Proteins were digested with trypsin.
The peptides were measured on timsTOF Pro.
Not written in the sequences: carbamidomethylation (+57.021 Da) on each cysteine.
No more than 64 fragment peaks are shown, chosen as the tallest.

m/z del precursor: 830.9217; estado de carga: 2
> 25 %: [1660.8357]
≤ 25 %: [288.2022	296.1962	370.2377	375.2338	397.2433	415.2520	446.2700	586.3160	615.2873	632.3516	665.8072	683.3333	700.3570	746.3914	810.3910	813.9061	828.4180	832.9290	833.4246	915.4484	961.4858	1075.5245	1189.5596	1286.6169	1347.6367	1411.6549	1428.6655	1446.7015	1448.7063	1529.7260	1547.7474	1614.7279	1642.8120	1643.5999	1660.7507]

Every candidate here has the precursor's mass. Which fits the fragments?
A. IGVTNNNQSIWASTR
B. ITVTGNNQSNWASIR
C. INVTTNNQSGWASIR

The answer is B. Matched b and y ions stand at 1 for A, 18 for B and 6 for C.

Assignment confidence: 0.99
Assignments:
ion	m/z
parent	1660.8357
y(12)	1347.6367
y(7)	833.4246
y(13)	1446.7015
y(5)	632.3516
y(3)	375.2338
y(4)	446.2700
b(4)	415.2520
y(6)	746.3914
y(14)	1547.7474
y(10)	1189.5596
y(8)	961.4858
b(8)	828.4180
y(2)	288.2022
y(14)-18	1529.7260
b(9)	915.4484
b(7)	700.3570
y(12)-17(2+)	665.8072
b(3)-18	296.1962
b(7)-17	683.3333
y(11)-17(2+)	615.2873
b(6)	586.3160
b(4)-18	397.2433
b(12)	1286.6169
y(9)	1075.5245